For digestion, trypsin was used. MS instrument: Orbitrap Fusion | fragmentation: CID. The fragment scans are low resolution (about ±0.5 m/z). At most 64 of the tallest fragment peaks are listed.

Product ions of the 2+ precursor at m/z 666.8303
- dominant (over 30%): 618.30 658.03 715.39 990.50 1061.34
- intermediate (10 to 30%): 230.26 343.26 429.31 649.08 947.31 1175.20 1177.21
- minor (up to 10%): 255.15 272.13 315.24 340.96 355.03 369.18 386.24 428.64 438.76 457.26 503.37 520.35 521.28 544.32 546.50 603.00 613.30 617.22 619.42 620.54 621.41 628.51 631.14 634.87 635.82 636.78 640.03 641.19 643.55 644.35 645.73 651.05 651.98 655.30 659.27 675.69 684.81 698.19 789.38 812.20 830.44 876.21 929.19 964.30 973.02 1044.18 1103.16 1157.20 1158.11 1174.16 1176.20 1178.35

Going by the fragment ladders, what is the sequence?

In neutral form, the 2+ precursor at m/z 666.8303 has a mass of 1331.646 Da.

Stepping through the y ions from the C-terminus, beginning from water plus a proton (19.018):
y2 272.13: +253.11 = a gap that fits P + R (order open)
y3 386.24: +114.11 = N
y4 457.26: +71.02 = A
y5 544.32: +87.06 = S
y7 715.39: +171.07 = a gap that fits G + N (order open)
y8 830.44: +115.05 = D
y9 990.50: +160.06 = C(+57.02)
End of the y ladder to MH+: 342.15 = L/I with the terminal +229.16

b series, reading in from the N-terminus, initial value a proton (1.007):
b1 343.26: +342.25 = L/I with the terminal +229.16
b2 503.37: +160.11 = C(+57.02)
b3 618.30: +114.93 = D
b5 789.38: +171.08 = a gap that fits G + N (order open)
b6 876.21: +86.83 = S
b7 947.31: +71.10 = A
b8 1061.34: +114.03 = N
The whole peptide (MH+ - H2O) lies 253.30 above the last b ion, matching a gap that fits P + R (order open)

So far the sequence reads (+229.16)-LC(+57.02)D(171.08 Da)SAN(253.11 Da), with masses in place of the unread parts. L stands for leucine or isoleucine, which have the same mass.

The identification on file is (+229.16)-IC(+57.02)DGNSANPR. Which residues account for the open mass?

The gap of 171.08 is GN, calculated 171.064.
The gap of 253.11 is PR, calculated 253.154.
Its calculated mass is 1331.645 Da, and the precursor gives 1331.646.

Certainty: 99%
Peak annotations: {"y7": 715.39, "b3": 618.30, "b8": 1061.34, "y9": 990.50, "prec-18^2": 658.03, "b7": 947.31, "b1": 343.26, "y8": 830.44, "b3 13C": 619.42, "y2-17": 255.15, "a1": 315.24, "b2": 503.37, "y2": 272.13, "b5": 789.38, "b6": 876.21, "y3-17": 369.18, "y5": 544.32, "y4": 457.26, "y3": 386.24}